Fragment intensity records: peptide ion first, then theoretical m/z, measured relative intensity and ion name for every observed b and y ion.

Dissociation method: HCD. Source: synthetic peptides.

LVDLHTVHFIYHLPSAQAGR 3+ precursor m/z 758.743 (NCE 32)
175.1190 30 y1
213.1598 40 b2
328.1867 130 b3
340.1923 40 b6 2+
343.6826 40 y7 2+
458.2560 80 b8 2+
468.7541 20 y9 2+
502.2732 40 y5
531.7902 90 b9 2+
578.3297 30 b5
588.3322 90 b10 2+
589.3052 50 y6
669.8639 40 b11 2+
679.3774 30 b6
680.3621 30 y12 2+
686.3580 999 y7
738.3933 70 b12 2+
748.8915 30 y13 2+
778.4457 30 b7
794.9354 20 b13 2+
798.4257 20 y14 2+
799.4421 170 y8
848.9495 50 y15 2+
915.5047 50 b8
917.4790 40 y16 2+
936.5010 100 y9
974.0210 10 y17 2+
1031.5345 60 y18 2+
1062.5731 50 b9
1099.5643 70 y10
1175.6571 90 b10
1212.6484 30 y11
1338.7205 80 b11
1359.7168 20 y12
1496.7758 20 y13

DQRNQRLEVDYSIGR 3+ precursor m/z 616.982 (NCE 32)
175.1190 375 y1
399.7019 125 b6 2+
432.2565 250 y4
520.7653 125 b8 2+
570.2994 500 b9 2+
595.3198 999 y5
627.8129 999 b10 2+
710.3468 375 y6
725.3759 250 y12 2+
752.8606 250 b12 2+
809.4152 250 y7

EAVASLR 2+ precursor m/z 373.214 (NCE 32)
175.1190 190 y1
201.0870 100 b2
288.2030 70 y2
375.2350 390 y3
446.2722 999 y4
545.3406 290 y5
616.3777 50 y6

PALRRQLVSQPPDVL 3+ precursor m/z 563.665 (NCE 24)
132.1019 350 y1
231.1703 90 y2
511.3169 20 b9 2+
540.3028 60 y5
575.3462 529 b10 2+
623.8726 20 b11 2+
729.9124 999 b13 2+
779.4467 609 b14 2+

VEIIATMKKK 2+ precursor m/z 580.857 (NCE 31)
147.1128 100 y1
229.1183 999 b2
275.2078 80 y2
342.2024 450 b3
353.7177 20 y6 2+
403.3027 50 y3
410.2597 50 y7 2+
455.2864 50 b4
466.8017 360 y8 2+
526.3235 10 b5
531.3230 210 y9 2+
534.3432 70 y4
635.3909 200 y5
706.4280 619 y6
819.5121 529 y7
932.5961 360 y8
1014.6016 40 b9
1061.6387 80 y9

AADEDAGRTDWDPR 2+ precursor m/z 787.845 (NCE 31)
175.1190 60 y1
272.1717 999 y2
537.2598 10 y9 2+
573.2780 20 y4
659.2946 10 y11 2+
1002.4123 60 b10
1303.5186 539 b12